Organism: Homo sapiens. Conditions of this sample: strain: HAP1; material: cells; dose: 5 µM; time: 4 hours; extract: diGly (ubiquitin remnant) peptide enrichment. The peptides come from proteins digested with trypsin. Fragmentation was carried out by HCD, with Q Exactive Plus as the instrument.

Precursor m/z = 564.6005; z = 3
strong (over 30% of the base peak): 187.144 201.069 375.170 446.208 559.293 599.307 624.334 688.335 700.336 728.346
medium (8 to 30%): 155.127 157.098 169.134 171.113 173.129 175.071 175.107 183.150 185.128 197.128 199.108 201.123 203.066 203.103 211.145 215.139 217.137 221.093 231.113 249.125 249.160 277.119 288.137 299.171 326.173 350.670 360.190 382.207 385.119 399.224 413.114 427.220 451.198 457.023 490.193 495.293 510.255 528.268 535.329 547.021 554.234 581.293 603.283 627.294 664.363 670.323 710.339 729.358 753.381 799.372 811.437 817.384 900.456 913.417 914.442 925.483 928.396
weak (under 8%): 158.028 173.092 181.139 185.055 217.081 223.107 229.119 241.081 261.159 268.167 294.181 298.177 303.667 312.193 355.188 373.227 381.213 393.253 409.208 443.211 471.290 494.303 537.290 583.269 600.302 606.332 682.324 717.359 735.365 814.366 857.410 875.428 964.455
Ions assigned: 185.13 is y1 +R[+10.0083]; 299.17 is y2 +N; 446.21 is y3 +M[+15.9949]; 559.29 is y4 +I; 688.34 is y5 +E; 817.38 is y6 +E; 964.46 is y7 +F; 199.11 is b2 +TP; 312.19 is b3 +L; 399.22 is b4 +S; 528.27 is b5 +E; 599.31 is b6 +A; 728.35 is b7 +E; 875.43 is b8 +F; 382.21 is y3-CH4SO; 495.29 is y4-CH4SO; 624.33 is y5-CH4SO; 670.32 is y5-H2O; 753.38 is y6-CH4SO; 799.37 is y6-H2O; 294.18 is b3-H2O; 381.21 is b4-H2O; 510.26 is b5-H2O; 581.29 is b6-H2O; 710.34 is b7-H2O; 857.41 is b8-H2O; 171.11 is a2; 298.18 is internal PLS; 375.17 is internal IM[+15.9949]N; 427.22 is internal PLSE
Potential peptides:
1) TPLSEAEFEEIM[+15.9949]NR[+10.0083] (confident)
Modified residues: oxidation on M12 and a heavy SILAC label on R14; Formula: C65[13C]6H112N14[15N]4O27S; Cleavages seen: 12 of 13; Protein match: Cleavage and polyadenylation specificity factor subunit 6 (CPSF6, Q16630); Location: 407-420; Species: Homo sapiens; Neutral mass: 1690.780 Da; Order taken from the database: T1-P2